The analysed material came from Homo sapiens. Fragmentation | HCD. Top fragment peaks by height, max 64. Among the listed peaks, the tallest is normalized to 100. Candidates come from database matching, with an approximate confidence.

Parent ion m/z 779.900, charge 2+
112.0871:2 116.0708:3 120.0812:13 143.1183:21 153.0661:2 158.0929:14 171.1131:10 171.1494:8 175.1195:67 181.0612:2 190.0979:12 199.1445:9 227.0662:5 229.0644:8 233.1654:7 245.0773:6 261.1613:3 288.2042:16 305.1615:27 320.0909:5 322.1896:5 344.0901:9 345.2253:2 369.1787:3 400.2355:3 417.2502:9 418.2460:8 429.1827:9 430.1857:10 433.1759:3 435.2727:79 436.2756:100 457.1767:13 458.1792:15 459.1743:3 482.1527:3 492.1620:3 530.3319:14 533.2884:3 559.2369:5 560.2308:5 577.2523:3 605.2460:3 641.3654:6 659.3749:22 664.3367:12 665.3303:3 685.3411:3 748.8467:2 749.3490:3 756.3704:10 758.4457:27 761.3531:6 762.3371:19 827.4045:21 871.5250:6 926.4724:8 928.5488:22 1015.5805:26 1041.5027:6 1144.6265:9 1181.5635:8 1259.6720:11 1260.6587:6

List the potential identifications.
1) GLEDESGLVELELR | 99%

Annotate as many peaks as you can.
y1 = 175.1195; y2 = 288.2042; y3 = 417.2502; y4 = 530.3319; y5 = 659.3749; y6 = 758.4457; y7 = 871.5250; y8 = 928.5488; y9 = 1015.5805; y10 = 1144.6265; b2 = 171.1131; y1-NH3 = 158.0929; y5-H2O = 641.3654; a2 = 143.1183; immonium R-NH3 = 112.0871